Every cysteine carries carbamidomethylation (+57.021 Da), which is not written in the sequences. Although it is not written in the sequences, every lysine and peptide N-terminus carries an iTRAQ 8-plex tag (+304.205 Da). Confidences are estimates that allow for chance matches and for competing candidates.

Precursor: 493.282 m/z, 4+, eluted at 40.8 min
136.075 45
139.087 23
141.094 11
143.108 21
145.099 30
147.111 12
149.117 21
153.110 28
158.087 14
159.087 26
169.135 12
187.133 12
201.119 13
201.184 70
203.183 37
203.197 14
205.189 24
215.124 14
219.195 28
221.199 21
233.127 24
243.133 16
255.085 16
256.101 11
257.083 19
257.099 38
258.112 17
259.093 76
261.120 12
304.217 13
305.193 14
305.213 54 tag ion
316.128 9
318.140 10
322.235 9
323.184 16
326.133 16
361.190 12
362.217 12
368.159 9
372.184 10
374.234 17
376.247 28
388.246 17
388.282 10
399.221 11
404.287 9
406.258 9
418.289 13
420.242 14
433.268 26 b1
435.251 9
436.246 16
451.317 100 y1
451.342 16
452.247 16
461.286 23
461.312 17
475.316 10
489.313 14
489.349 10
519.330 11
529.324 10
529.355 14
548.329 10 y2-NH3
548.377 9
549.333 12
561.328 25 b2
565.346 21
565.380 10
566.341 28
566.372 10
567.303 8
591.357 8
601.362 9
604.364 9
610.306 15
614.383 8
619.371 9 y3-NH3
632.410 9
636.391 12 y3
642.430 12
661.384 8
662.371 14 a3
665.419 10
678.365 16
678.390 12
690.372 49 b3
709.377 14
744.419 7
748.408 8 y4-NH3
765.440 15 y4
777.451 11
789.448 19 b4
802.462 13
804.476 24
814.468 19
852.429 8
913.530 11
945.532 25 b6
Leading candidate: QQEVVGFLEANK, probability 98%
Chemical formula: C74[13C]14H144N22[15N]2O26 | Theoretical neutral mass: 1969.1094 Da | Share of listed intensity explained: 20% | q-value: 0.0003 | From protein: SH3 domain binding glutamate rich protein (SH3BGR, A0ABI8A6U7) | Location: 81-92 | Species: Felis catus | Measured neutral mass: 1969.099 Da

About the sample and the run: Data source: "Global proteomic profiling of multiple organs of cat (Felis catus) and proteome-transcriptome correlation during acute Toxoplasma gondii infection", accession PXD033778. Sample organism: Felis catus. Sample details: time: 7 days post-infection. Digestion enzyme: trypsin. The data come from TripleTOF 5600.